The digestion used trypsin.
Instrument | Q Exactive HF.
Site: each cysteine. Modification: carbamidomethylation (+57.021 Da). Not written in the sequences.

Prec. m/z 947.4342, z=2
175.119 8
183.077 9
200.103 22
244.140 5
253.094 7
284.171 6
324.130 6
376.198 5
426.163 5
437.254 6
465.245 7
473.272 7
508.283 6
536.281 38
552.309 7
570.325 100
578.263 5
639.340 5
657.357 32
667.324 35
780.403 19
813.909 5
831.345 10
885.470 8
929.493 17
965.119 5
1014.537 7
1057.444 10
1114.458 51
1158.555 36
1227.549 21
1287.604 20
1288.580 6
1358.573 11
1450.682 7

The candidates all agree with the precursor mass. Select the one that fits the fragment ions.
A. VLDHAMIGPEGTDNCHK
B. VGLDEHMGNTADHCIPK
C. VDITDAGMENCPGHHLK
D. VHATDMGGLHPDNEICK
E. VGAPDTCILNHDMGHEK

A, i.e. VLDHAMIGPEGTDNCHK.

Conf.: 0.99
Ion assignments:
284.17	y2
324.13	DHA internal
437.25	a4
465.25	b4
536.28	b5
667.32	b6
780.40	b7
831.35	y7
1057.44	y9
1114.46	y10
1227.55	y11
1358.57	y12
1450.68	b14